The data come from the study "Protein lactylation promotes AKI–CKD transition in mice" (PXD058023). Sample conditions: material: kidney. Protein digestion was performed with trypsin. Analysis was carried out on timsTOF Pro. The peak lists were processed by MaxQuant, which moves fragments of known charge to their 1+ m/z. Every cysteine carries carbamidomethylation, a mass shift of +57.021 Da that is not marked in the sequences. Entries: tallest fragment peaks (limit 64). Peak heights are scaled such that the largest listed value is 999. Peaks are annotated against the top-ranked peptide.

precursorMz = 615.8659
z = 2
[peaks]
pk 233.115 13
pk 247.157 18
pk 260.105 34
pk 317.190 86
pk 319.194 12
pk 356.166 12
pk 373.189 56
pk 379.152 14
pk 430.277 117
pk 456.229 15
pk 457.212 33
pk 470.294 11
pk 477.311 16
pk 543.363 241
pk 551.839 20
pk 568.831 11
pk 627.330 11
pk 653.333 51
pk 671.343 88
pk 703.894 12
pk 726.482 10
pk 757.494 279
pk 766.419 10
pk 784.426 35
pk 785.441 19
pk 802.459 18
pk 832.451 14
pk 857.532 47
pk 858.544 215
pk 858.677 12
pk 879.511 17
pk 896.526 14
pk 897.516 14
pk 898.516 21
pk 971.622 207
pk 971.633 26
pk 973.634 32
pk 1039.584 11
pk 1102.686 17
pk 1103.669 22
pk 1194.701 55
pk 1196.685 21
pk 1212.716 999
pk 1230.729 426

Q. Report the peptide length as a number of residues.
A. Number of residues: 10.

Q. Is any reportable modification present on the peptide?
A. Yes - hydroxyisobutyrylation on K5.

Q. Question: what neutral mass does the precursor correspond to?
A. 1229.717 Da, found by subtracting 1.00728 from the m/z and multiplying the difference by 2.

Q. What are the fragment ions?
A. 317.190: y3; 430.277: y4; 543.363: y5; 757.494: y6; 858.544: y7; 971.622: y8; 1102.686: y9; 551.839: y9^2; 260.105: b2; 373.189: b3; 477.311: y8-H2O^2; 356.166: b3-NH3; 456.229: b4-H2O; 457.212: b4-NH3; 671.343: b5-NH3; 784.426: b6-NH3; 896.526: b7-H2O; 897.516: b7-NH3; 1039.584: b9-NH3; 1230.729: parent

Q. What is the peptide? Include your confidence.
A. QMLTK(hib)LLAAR
Reliability: good

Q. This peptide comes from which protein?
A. Glycerate kinase (Glyctk, Q8QZY2), residues 196 to 205.

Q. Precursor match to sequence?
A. m/z calculated: 615.8656. Resulting error: +0.5 ppm.